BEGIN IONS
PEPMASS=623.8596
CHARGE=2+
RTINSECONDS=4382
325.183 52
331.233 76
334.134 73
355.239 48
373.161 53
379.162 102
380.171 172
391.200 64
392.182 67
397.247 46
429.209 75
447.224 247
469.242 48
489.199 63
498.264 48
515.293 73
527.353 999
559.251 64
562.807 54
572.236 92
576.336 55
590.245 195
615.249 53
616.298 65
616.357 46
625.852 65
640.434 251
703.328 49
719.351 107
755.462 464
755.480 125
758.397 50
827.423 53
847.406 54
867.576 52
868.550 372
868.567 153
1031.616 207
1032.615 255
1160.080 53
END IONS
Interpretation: TNYLN[Deamidated]IPVLAK (confidence 99%)
Modified residues: deamidation on N5
Matched intensity: 59%
From protein: Outer membrane protein beta-barrel domain-containing protein (Fjoh_0125, A5FNR0)
Residues: 91-101
Protein's organism: Flavobacterium johnsoniae
Observed mass: 1245.705 Da
Peak labels:
* 527.353 = y5
* 755.462 = y7
* 868.550 = y8
* 1032.615 = y9 isotope
* 640.434 = y6
* 1031.616 = y9
* 590.245 = b5-NH3
* 379.162 = b3
* 331.233 = y3
* 392.182 = YLN[Deamidated] internal
* 391.200 = NYL internal
* 703.328 = b6-NH3

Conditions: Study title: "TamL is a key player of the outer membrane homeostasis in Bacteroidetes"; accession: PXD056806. Sample origin: Flavobacterium johnsoniae. Proteolysis was carried out with trypsin. Which instrument? timsTOF Pro.